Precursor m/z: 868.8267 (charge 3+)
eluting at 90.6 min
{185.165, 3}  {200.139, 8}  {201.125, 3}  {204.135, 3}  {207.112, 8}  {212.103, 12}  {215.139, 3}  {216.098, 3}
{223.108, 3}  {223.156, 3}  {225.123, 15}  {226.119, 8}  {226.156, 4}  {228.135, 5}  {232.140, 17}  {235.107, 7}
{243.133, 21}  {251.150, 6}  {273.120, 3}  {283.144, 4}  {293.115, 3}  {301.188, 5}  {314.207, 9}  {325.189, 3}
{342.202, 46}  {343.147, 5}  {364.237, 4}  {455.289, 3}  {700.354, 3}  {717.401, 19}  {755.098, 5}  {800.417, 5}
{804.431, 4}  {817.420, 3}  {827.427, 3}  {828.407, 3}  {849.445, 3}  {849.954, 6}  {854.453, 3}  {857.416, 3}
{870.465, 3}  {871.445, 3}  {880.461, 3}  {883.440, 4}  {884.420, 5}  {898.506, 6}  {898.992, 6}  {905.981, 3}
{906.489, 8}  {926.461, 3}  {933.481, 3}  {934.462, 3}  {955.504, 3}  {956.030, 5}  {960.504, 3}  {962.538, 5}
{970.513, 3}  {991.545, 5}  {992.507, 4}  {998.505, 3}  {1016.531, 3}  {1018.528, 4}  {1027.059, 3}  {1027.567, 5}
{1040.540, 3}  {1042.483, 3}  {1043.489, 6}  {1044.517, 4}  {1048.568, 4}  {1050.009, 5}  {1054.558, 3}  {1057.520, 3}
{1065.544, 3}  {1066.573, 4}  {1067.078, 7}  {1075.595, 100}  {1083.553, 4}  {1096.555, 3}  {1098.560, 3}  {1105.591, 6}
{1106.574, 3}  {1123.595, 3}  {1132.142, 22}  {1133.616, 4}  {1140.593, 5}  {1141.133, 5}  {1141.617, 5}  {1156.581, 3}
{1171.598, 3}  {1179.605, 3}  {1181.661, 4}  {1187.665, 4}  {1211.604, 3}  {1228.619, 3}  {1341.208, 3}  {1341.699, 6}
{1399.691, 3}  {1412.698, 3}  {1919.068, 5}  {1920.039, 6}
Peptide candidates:
1) [+42.0106]-SLVIPEKFQHILRVLNTNIDGR: highly likely
Modified residues: acetylation on the N-terminus
Error: +1.3 ppm
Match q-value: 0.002
Measured neutral mass: 2603.458 Da
Residues the ladder does not order: S1-L2, F8-D20, G21-R22
Assignments:
200.139 → int(LN-CO)
215.139 → a2
216.098 → int(NT)
223.156 → int(HI-CO)
225.123 → b2-H2O
228.135 → int(LN)
232.140 → y2
243.133 → b2
251.150 → int(HI)
314.207 → a3
342.202 → b3
455.289 → b4
898.506 → y15^2
962.538 → y16^2
1027.059 → y17^2
1027.567 → y17^2 M+1
1066.573 → b9-H2O
1067.078 → y18-NH3^2
1075.595 → y18^2
1132.142 → y19^2
1140.593 → y10-NH3
1181.661 → y20^2

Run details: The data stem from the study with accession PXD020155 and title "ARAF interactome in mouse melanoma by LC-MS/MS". The sample is from Mus musculus. Conditions of this sample: strain: NRAS-mutated mouse melanoma cells; material: cultured melanoma cells; medium: HAM F-12 with 10% fetal bovine serum; extract: anti-ARAF immunoprecipitation, on-bead tryptic digest. The digestion used trypsin. Recorded with HCD fragmentation (instrument: Q Exactive HF-X).